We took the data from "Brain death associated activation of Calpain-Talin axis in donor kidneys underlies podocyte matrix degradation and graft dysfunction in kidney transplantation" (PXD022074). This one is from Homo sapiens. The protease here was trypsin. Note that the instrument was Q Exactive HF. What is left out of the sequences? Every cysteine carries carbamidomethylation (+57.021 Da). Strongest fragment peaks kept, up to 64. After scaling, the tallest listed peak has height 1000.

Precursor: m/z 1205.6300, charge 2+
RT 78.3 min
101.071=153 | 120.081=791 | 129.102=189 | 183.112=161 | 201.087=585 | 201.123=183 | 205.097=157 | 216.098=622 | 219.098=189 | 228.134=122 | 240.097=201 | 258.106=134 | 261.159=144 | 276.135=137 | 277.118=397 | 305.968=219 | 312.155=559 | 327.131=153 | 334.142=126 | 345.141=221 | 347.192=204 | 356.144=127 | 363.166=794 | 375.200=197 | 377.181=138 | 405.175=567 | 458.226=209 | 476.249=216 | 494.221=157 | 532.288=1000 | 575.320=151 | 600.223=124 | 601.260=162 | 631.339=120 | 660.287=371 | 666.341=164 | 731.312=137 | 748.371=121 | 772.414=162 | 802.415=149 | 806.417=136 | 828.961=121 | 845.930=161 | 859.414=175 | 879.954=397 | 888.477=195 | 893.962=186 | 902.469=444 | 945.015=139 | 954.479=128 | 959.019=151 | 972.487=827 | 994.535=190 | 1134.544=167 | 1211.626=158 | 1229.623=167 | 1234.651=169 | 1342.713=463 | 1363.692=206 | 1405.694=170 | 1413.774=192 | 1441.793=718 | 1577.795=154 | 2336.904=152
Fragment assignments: b9 972.487; int. TNF 363.166; immonium F 120.081; b13 1441.793; int. QS 216.098; y2-H2O 201.087; y4-H2O 405.175; b3-H2O 312.155; b12 1342.713; b16²⁺ 902.469; int. FE 277.118; b6 660.287; int. SEQ 345.141; int. TNFL 476.249; b4 458.226; int. EQ-H2O 240.097; int. NFL 375.200; b18²⁺ 994.535; y2 219.098; b16-NH3²⁺ 893.962; b2 201.123; b8 859.414; b11 1229.623; b2-H2O 183.112; b11-H2O 1211.626; y5 494.221; int. GF 205.097; int. SEQ-H2O 327.131; immonium Q 101.071; b17²⁺ 959.019; int. FL 261.159; b7 731.312; int. AGF 276.135; int. EQ 258.106; b9-H2O 954.479; int. GFE 334.142
Assignment: ISEQSDAKLKEIVTNFLAGFEA (99%)
Molecular formula: C108H172N26O36 | Monoisotopic mass: 2409.2428 Da | Precursor mass error: +1.1 ppm | Protein match: ATP synthase F(1) complex subunit alpha, mitochondrial (ATP5F1A, P25705) | Species: Homo sapiens | Neutral mass: 2409.245 Da | Residues whose order the peaks leave open: I1-S2, E3-Q4, S5-D6, K10-E11, T14-F16, G19-F20, E21-A22